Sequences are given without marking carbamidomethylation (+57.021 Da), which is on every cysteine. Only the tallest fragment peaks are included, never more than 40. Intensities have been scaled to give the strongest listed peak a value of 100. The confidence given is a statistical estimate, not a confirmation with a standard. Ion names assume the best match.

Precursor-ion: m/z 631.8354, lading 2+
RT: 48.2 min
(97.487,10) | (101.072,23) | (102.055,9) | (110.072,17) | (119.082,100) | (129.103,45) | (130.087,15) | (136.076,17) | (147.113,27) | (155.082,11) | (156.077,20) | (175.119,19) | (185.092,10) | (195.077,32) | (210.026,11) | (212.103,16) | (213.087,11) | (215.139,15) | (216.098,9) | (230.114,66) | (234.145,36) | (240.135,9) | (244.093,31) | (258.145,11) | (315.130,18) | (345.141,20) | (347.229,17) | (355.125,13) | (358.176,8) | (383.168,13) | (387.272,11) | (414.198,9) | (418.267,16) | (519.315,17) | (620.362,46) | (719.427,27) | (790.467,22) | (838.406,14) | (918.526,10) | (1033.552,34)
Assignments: imm Q (101.072), y1-H2O (129.103), y1-NH3 (130.087), y1 (147.113), b2-H2O (212.103), b2-NH3 (213.087), QD-CO internal (216.098), b2 (230.114), y2 (234.145), QD internal (244.093), DQA internal (315.130), b3 (345.141), y3 (347.229), DQAV internal (414.198), y4 (418.267), y5 (519.315), y6 (620.362), y7 (719.427), y8 (790.467), y9 (918.526), y10 (1033.552)
Proposed peptide: TQDQAVTTALSK
Estimated confidence: very high, 99%
Chemical formula: C52H91N15O21
Calculated monoisotopic mass: 1261.6514 Da
Precursor mass error: +3.8 ppm
Share of listed intensity explained: 60%
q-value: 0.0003
Measured neutral mass: 1261.656 Da

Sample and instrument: Experimental condition: organism: Montipora capitata; material: coral tissue and skeletal matrix. The proteins were cleaved with trypsin. The measurements used Q Exactive as the mass spectrometer and HCD for fragmentation.